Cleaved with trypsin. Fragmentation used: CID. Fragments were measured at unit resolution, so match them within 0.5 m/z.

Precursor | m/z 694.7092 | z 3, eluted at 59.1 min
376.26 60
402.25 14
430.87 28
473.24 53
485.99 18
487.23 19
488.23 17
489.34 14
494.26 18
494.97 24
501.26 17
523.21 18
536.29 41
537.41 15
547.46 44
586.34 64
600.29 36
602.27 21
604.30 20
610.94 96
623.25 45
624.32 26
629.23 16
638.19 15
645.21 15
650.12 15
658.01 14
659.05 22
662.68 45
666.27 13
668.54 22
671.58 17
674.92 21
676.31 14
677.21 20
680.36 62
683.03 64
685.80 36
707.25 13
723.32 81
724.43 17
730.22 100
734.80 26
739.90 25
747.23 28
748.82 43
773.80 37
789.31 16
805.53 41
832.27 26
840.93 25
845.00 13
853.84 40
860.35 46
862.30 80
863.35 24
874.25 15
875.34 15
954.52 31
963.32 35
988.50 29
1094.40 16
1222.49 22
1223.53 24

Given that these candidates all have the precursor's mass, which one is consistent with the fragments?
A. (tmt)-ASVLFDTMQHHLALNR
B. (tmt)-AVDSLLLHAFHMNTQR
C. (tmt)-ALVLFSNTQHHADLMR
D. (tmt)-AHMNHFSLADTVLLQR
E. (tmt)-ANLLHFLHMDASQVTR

Selected: A, (tmt)-ASVLFDTMQHHLALNR. The number of matched b and y ions is 22 for A, 2 for B, 6 for C, 3 for D and 3 for E.

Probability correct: 99%
Marked peaks: 402.25 = y3, 430.87 = y7++, 473.24 = y4, 487.23 = b3, 494.97 = y8++ or y12+++, 547.46 = b8++, 586.34 = y5, 600.29 = b4, 610.94 = y10++, 668.54 = y11++, 680.36 = b10++, 723.32 = y6, 724.43 = y6 13C, 739.90 = b11-H2O++, 747.23 = b5, 748.82 = b11++, 805.53 = b12++, 840.93 = b13++, 860.35 = y7, 862.30 = b6, 863.35 = b6 13C, 954.52 = b15++, 963.32 = b7, 988.50 = y8, 1094.40 = b8, 1222.49 = b9